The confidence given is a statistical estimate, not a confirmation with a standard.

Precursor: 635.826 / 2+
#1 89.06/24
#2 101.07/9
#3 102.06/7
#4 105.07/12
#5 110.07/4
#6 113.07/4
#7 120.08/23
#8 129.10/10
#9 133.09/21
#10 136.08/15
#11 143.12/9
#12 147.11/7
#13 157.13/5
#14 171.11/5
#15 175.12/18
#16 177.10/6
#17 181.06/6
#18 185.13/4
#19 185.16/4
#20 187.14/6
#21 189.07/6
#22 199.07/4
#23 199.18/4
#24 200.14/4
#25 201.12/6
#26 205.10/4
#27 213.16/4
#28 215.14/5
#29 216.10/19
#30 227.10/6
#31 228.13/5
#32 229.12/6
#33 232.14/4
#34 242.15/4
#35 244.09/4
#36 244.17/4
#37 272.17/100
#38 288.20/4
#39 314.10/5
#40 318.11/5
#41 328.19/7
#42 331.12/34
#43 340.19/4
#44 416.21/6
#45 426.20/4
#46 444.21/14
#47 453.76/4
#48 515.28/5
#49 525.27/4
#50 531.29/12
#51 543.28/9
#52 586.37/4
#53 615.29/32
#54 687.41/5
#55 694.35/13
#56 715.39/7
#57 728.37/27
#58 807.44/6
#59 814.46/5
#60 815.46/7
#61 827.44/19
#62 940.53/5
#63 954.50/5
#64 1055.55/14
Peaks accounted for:
* 175.12 = y1
* 272.17 = y2
* 615.29 = y5
* 728.37 = y6
* 827.44 = y7
* 940.53 = y8
* 1055.55 = y9
* 216.10 = b2
* 331.12 = b3
* 444.21 = b4
* 543.28 = b5
* 199.07 = b2-NH3
* 314.10 = b3-NH3
* 426.20 = b4-H2O
* 525.27 = b5-H2O
* 416.21 = a4
* 515.28 = a5
* 185.16 = int(LV-CO)
* 201.12 = int(DL-CO)
* 213.16 = int(LV)
* 229.12 = int(DL)
* 244.09 = int(QD)
* 328.19 = int(DLV)
* 101.07 = immonium Q
ID: SQDLVLPMDPR (0.99)
PTMs: none
Elemental formula: C54H91N15O18S
Theoretical neutral mass: 1269.6387 Da
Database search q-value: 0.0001

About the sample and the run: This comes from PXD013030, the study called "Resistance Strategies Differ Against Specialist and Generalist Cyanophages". The sample: organism: Synechococcus; treatment: cyanophage infection. Enzyme used for proteolysis: trypsin. Spectra were recorded on Q Exactive using HCD fragmentation.